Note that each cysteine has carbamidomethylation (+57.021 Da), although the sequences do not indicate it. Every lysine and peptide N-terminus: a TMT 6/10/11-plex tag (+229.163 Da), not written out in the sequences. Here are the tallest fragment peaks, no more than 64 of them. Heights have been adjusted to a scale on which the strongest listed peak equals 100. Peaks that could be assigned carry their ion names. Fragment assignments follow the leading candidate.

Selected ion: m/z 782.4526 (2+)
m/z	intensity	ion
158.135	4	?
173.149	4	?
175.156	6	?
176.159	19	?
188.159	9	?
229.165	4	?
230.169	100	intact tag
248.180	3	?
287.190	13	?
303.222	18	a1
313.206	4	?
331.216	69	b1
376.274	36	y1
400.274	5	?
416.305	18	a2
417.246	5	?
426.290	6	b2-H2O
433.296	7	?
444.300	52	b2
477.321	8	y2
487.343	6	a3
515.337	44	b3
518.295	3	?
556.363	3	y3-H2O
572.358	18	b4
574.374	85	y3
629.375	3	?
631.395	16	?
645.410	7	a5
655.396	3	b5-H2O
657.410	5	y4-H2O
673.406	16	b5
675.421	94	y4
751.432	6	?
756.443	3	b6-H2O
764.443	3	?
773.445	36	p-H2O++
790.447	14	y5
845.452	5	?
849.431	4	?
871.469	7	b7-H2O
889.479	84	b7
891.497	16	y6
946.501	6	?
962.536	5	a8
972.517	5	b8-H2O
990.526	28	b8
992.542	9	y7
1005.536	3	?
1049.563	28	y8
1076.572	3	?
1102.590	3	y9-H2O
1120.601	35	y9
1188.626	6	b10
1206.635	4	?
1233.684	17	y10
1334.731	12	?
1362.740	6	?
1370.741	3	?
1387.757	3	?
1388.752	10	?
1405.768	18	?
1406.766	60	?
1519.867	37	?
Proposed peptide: TIAGTTDTPTK
Match probability: 99%
Not ruled out: none in contention
Elemental formula: C62[13C]8H120N14[15N]2O23; Theoretical neutral mass: 1562.8921 Da; Explained intensity: 75%; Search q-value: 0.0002; Species: Nematostella vectensis; Order taken from the database: none

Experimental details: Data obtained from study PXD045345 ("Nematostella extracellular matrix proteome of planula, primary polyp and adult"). Sample organism: Nematostella vectensis. Conditions of this sample: material: decellularized mesoglea (extracellular matrix). Enzyme: trypsin. Mass spectrometer: Q Exactive.